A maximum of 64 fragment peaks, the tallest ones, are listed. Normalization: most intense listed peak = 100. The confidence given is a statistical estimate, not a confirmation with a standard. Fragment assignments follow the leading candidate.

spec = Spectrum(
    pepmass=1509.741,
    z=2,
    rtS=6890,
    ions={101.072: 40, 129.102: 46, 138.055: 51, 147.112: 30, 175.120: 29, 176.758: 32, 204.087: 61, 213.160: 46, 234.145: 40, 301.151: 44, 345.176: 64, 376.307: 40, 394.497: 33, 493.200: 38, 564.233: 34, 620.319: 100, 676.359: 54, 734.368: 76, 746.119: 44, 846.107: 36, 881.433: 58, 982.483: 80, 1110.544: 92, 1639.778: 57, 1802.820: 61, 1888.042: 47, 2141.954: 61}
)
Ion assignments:
ion	m/z
y1 +K	147.112
y2 +S	234.145
y6	620.319
y7 +N	734.368
y8 +F	881.433
y9 +T	982.483
y10 +Q	1110.544
b2 +VI	213.160
b6	676.359
y1-H2O	129.102
y3-H2O	345.176
TAQ internal	301.151
QYNS internal	493.200
immonium Q	101.072
Leading candidate: VITAQYNSPAGLYSSENIQTFNSAVESK
Confidence in the match: good
Next best: -
Calculated mass: 3017.4618 Da; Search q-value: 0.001; Protein: PDZ and LIM domain 1 (PDLIM1, A0A1D5NU14); Residues: 150-177; Protein's organism: Gallus gallus

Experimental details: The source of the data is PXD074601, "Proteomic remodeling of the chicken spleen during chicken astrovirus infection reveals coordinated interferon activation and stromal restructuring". Organism(s): Gallus gallus. Sample details: strain: specific-pathogen-free White Leghorn; material: spleen; time: 4 days post-infection. The proteins were cleaved with trypsin. Source instrument: Q Exactive.